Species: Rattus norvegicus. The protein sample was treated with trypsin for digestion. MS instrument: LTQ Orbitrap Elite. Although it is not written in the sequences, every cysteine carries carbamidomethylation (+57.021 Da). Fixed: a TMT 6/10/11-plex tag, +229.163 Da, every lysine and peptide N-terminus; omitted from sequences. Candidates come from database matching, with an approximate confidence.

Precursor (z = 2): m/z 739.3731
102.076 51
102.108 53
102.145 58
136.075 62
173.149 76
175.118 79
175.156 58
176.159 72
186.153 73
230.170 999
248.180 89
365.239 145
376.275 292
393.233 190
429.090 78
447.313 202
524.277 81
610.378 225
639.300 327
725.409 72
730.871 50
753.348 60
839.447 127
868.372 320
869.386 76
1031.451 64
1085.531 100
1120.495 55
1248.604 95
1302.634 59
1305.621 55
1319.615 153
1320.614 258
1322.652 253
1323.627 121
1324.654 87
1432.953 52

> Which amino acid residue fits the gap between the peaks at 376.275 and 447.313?
It works out to 71.038, which fits alanine (A) (residue mass 71.037).

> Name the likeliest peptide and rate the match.
YMDNDYAK
Certainty: high

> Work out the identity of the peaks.
* 376.28 = y1+
* 447.31 = y2+
* 610.38 = y3+
* 725.41 = y4+
* 839.45 = y5+
* 1085.53 = y7+
* 393.23 = b1+
* 524.28 = b2+
* 639.30 = b3+
* 753.35 = b4+
* 868.37 = b5+
* 1031.45 = b6+
* 365.24 = a1+
* 730.87 = precursor-NH3++
* 136.08 = imm Y
* 230.17 = cleaved tag

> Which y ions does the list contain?
y1, y2, y3, y4, y5 and y7.

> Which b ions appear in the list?
b1, b2, b3, b4, b5 and b6.